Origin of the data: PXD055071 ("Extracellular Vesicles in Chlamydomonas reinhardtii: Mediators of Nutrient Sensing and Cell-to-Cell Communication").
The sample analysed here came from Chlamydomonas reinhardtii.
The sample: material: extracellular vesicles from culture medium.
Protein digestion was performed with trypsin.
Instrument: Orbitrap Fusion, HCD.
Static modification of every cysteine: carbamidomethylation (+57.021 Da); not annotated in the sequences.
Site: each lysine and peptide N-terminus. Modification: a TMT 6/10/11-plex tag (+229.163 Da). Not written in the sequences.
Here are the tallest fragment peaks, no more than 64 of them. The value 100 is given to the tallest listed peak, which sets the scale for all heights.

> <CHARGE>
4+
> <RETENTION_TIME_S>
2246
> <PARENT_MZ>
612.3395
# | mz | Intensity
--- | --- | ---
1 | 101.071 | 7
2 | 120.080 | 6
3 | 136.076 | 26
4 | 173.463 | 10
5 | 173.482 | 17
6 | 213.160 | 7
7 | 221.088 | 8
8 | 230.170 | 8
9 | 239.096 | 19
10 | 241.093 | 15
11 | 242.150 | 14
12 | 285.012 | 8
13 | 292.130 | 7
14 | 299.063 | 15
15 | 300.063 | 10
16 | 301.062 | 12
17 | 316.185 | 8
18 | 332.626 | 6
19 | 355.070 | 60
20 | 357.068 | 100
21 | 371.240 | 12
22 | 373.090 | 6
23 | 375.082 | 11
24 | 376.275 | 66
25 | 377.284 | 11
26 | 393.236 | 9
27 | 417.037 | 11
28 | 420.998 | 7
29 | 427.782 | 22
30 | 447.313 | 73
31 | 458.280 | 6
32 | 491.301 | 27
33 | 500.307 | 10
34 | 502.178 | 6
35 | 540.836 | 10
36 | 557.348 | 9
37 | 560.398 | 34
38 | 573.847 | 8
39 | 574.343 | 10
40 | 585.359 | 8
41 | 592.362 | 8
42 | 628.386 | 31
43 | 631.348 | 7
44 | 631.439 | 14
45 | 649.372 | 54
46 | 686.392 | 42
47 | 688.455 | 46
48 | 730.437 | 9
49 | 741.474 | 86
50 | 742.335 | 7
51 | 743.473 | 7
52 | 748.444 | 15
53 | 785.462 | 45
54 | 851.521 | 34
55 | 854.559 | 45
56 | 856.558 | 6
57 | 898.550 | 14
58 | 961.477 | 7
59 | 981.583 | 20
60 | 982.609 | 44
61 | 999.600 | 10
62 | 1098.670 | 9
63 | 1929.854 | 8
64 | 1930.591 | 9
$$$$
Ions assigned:
376.275 y1
649.372 y4
785.462 b5
686.392 b4
491.301 y2
981.583 b7-18
748.444 y5
898.550 b6
574.343 y3-18
999.600 b7
1098.670 b8
730.437 y5-18
316.185 y4-18^2
230.170 whole tag
458.280 b2
Sequence: N(deam)LLDVITVAEADDVVGTDK 98%
Modified residues: deamidation on N1
Mass error: +1.3 ppm
Intensity explained: 26%
Cleavages seen: 10 of 18
Neutral mass: 2445.329 Da
Residues the ladder does not order: N1-L2, L3-D4, A9-V14, G16-T17